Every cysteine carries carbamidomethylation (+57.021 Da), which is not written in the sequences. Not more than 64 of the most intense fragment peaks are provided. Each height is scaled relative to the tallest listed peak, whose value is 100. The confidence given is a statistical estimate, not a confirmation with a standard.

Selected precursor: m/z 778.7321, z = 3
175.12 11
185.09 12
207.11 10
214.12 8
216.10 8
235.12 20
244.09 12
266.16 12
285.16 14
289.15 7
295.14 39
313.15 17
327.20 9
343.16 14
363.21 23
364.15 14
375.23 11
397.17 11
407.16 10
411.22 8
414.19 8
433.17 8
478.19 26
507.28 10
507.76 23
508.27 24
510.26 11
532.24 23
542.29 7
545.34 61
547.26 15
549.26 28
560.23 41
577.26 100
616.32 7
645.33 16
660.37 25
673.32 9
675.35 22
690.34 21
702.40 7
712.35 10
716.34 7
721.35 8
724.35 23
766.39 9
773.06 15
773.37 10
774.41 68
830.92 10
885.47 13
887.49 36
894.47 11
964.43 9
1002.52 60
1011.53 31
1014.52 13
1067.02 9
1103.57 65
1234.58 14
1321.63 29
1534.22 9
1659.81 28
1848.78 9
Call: PSQPHKPLQSMTDINDGLISR
Estimated confidence: high, 99%
Lower-ranked matches: none
Chemical formula: C99H164N30O33S | Theoretical neutral mass: 2333.1798 Da | Explained intensity: 55% | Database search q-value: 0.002 | Protein match: Spore coat protein (BATR1942_02180, A0ABM5LUP9) | Residues whose order the peaks leave open: P1-S2, P4-H5, P7-Q9, S10-M11, G17-L18, I19-S20
Fragment assignments: y1+ = 175.12, y3+ = 375.23, y5+ = 545.34, y6+ = 660.37, y7+ = 774.41, y8+ = 887.49, y9+ = 1002.52, y10+ = 1103.57, y12+ = 1321.63, y16++ = 894.47, y18++ = 1011.53, b2+ = 185.09, b3+ = 313.15, b5+ = 547.26, b6+ = 675.35, b9++ = 507.28, b11++ = 616.32, b13++ = 724.35, y13-H2O++ = 716.34, y14-NH3++ = 773.37, y16-H2O++ = 885.47, b3-H2O+ = 295.14, b10-NH3++ = 542.29, a3+ = 285.16, prec-NH3+++ = 773.06, int. SQ = 216.10, int. PH = 235.12, int. HK = 266.16, int. DIN = 343.16, int. PHK = 363.21

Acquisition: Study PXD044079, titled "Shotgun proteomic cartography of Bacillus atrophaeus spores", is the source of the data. The sample was sourced from Bacillus atrophaeus ATCC 9372. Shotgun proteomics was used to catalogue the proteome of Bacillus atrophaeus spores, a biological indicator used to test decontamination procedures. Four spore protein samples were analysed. Recorded for this sample: strain: ATCC 9372; material: spores; extract: SDS-PAGE single band, trypsin digest. The enzyme used for digestion was trypsin. Instrument for these spectra: Q Exactive HF.